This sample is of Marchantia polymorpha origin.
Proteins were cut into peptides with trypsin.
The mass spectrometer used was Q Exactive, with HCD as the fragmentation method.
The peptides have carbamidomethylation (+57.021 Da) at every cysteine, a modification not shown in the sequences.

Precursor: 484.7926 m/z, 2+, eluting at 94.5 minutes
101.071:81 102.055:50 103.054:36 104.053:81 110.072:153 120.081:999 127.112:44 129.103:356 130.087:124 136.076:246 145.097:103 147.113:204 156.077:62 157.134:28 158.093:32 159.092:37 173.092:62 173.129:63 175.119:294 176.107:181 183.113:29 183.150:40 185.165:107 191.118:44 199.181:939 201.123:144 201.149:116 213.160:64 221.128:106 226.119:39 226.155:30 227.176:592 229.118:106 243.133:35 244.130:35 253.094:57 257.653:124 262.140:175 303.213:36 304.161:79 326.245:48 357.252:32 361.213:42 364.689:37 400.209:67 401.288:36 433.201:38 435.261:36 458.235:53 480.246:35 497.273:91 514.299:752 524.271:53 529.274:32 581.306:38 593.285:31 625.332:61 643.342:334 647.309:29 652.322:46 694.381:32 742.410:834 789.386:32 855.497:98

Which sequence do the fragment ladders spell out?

Precursor m/z 484.7926 at 2+ works out to 967.571 Da neutral mass.

y ions: C-terminus first, starting mass water plus a proton (19.018):
y1 175.119: +156.101 = R
y2 304.161: +129.042 = E
y4 514.299: +210.138 = a gap that could be L/I + P
y5 643.342: +129.043 = E
y6 742.410: +99.068 = V
y7 855.497: +113.087 = L/I
Last y ion to whole peptide (MH+): 113.08 = L/I

b ions in order from the N-terminus, measured from a proton (1.007):
b2 227.176: +226.169 = tentatively L/I + L/I
b3 326.245: +99.069 = V

Together the steps give LLVE[210.138]ER, with each open stretch written as its mass. Read L as L or I.

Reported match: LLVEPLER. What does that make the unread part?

210.138 Da is PL, whose residues add up to 210.137.
The peptide's calculated mass is 967.570 Da.

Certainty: 0.99
Fragment annotation:
| m/z | ion |
|---|---|
| 175.12 | y1 |
| 304.16 | y2 |
| 514.30 | y4 |
| 257.65 | y4++ |
| 643.34 | y5 |
| 742.41 | y6 |
| 855.50 | y7 |
| 227.18 | b2 |
| 326.25 | b3 |
| 158.09 | y1-NH3 |
| 497.27 | y4-NH3 |
| 625.33 | y5-H2O |
| 199.18 | a2 |
| 185.17 | internal-LV-CO |
| 201.12 | internal-VE-CO |
| 213.16 | internal-LV |
| 229.12 | internal-VE |
| 243.13 | internal-LE |
| 102.06 | E immonium |